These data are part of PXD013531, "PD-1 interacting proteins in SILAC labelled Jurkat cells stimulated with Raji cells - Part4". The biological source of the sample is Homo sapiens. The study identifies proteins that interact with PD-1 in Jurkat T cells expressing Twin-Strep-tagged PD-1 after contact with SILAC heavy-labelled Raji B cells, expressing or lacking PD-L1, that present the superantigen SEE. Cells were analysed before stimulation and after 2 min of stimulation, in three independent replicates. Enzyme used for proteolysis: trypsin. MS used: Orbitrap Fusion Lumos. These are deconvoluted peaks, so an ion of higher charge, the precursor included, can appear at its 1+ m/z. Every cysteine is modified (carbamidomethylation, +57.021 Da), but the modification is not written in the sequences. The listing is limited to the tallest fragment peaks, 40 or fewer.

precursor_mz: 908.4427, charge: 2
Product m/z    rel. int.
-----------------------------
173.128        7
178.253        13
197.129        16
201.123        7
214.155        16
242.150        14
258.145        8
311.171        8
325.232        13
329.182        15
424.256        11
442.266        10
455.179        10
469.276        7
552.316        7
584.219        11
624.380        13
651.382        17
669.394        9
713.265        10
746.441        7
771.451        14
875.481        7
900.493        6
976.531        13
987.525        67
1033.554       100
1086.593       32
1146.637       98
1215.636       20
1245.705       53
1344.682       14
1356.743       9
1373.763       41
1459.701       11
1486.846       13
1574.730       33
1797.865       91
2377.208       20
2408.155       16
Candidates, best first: {"QLDDEEVSEFALDGLK(+8)": "confident"}
Error: +2.4 ppm; Share of listed intensity explained: 34%; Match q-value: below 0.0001; Source protein: Stalled ribosome sensor GCN1 (GCN1, Q92616); Protein positions: 2051-2066; Observed mass: 1814.871 Da; Stretches of unproven order: Q1-L2, A11-D13, G14-K16
Fragment annotation:
- 987.525: y9
- 1574.730: y14
- 1086.593: y10
- 1215.636: y11
- 214.155: a2
- 329.182: a3
- 1344.682: y12
- 242.150: b2
- 771.451: y7
- 624.380: y6
- 325.232: y3
- 584.219: b5-NH3
- 1459.701: y13
- 713.265: b6-NH3
- 455.179: b4-NH3
- 900.493: y8